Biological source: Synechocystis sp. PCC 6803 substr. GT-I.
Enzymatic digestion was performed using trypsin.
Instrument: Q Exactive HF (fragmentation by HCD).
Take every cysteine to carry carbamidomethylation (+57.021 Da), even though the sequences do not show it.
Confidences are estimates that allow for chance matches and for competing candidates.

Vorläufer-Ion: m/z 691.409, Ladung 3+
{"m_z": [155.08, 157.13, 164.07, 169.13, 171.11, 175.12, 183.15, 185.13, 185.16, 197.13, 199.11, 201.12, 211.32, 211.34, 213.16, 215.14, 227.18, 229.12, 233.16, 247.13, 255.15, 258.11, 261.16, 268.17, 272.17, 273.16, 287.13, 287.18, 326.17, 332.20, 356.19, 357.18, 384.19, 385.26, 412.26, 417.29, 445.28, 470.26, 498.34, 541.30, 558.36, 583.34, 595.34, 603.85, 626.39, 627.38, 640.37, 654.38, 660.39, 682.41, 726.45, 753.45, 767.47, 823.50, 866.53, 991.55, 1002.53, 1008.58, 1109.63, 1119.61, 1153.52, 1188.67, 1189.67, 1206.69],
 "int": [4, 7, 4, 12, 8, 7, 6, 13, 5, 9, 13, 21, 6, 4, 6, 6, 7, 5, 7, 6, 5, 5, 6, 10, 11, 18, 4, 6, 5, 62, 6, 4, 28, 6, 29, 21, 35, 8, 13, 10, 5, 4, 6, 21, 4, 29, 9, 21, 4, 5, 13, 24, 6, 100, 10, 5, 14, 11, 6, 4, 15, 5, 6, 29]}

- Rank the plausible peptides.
  #1 LAVEQIVIPTGQPVELLPR, 0.99

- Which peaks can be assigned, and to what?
  175.12  y1+ +R
272.17  y2+ +P
385.26  y3+ +L
498.34  y4+ +L
627.38  y5+ +E
726.45  y6+ +V
823.50  y7+ +P
412.26  y7++
1008.58  y9+ +GQ
1109.63  y10+ +T
1206.69  y11+ +P
603.85  y11++
660.39  y12++ +I
185.13  b2+ +LA
541.30  b5+ +VEQ
654.38  b6+ +I
753.45  b7+ +V
866.53  b8+ +I
255.15  y2-NH3+
991.55  y9-NH3+
1188.67  y11-H2O+
1189.67  y11-NH3+
595.34  y11-NH3++
157.13  a2+
626.39  a6+
169.13  internal PV-CO
171.11  internal AV
185.16  internal IV-CO
197.13  internal PV
199.11  internal PT
201.12  internal VE-CO
213.16  internal IV
227.18  internal LL
229.12  internal VE
258.11  internal EQ
287.13  internal TGQ
326.17  internal PVE
357.18  internal VEQ
384.19  internal PTGQ
470.26  internal VEQI

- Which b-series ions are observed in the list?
  b2, b5, b6, b7 and b8.